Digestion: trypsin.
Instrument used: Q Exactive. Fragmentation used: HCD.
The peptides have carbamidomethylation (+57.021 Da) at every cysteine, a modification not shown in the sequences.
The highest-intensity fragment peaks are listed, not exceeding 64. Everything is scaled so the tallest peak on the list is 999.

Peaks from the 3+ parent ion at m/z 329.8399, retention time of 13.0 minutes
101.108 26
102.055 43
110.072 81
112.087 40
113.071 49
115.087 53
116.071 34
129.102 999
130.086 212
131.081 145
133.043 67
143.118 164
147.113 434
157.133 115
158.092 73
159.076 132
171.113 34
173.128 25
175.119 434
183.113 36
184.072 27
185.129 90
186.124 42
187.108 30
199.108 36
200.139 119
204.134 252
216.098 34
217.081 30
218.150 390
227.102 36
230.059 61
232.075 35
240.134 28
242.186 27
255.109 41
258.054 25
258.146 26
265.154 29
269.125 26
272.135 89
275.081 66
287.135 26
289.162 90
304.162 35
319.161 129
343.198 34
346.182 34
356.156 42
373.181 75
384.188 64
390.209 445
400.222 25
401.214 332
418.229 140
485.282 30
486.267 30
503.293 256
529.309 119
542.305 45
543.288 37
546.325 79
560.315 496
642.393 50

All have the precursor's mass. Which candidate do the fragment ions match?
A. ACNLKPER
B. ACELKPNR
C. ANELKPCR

Candidate A: ACNLKPER. Compare the matched b and y ions: 6 for A, 3 for B and 1 for C.

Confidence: very strong, 99%
Explained peaks: 175.12 is y(1); 304.16 is y(2); 401.21 is y(3); 529.31 is y(4); 642.39 is y(5); 232.08 is b(2); 158.09 is y(1)-NH3; 287.14 is y(2)-NH3; 384.19 is y(3)-NH3; 101.11 is immonium K; 102.06 is immonium E; 112.09 is immonium R-NH3; 133.04 is immonium C(cam)